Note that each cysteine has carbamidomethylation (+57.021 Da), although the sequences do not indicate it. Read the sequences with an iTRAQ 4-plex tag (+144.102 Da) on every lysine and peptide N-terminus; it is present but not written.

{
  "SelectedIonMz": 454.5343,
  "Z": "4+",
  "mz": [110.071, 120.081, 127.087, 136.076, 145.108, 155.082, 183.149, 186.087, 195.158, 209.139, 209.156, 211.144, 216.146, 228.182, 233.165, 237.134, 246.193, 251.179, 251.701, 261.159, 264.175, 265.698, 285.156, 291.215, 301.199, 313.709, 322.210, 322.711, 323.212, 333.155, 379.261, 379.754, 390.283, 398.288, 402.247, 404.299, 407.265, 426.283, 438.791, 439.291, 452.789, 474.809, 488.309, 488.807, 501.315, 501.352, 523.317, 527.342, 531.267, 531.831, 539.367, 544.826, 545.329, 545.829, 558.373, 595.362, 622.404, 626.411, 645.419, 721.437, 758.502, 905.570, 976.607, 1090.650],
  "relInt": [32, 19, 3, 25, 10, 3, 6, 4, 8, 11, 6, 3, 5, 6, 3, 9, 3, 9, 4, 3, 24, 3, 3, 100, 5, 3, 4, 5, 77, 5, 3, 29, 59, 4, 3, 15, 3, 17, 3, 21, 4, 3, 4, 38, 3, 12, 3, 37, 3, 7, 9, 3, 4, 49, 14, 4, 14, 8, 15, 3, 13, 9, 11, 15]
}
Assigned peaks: y1 291.22, b3²⁺ 323.21, y2 390.28, b7²⁺ 545.83, b6²⁺ 488.81, y3 527.34, Imm-H 110.07, b4²⁺ 379.75, y3²⁺ 264.18, Imm-F 120.08, b3 645.42, b7 1090.65, b4 758.50, b6 976.61, internal-VH-CO 209.14, tag ion 145.11, b5 905.57, internal-VH 237.13, y4 626.41, b1²⁺ 209.16, internal-FAN 333.16, internal-AN 186.09, b8²⁺ 595.36, internal-LF-CO 233.17, internal-ANV 285.16, y4²⁺ 313.71, b2²⁺ 265.70, internal-LF 261.16
Rank 1: KLDLFANVVHVK
Reliability: very strong
Mods: only the fixed ones | Mass error: -3.4 ppm | Explained intensity: 71% | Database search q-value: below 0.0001 | From protein: Isocitrate dehydrogenase [NAD] subunit, mitochondrial (Idh3b, Q91VA7) | Precursor neutral mass: 1814.108 Da | Stretches of unproven order: none

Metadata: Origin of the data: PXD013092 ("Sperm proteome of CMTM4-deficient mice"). Organism(s): Mus musculus. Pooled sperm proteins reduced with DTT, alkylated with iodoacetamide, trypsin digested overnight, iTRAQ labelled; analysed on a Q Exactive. Recorded for this sample: material: sperm; itraq mix: Cmtm4 knockout and wild type. Digestion of the proteins employed trypsin. Mass spectrometer: Q Exactive.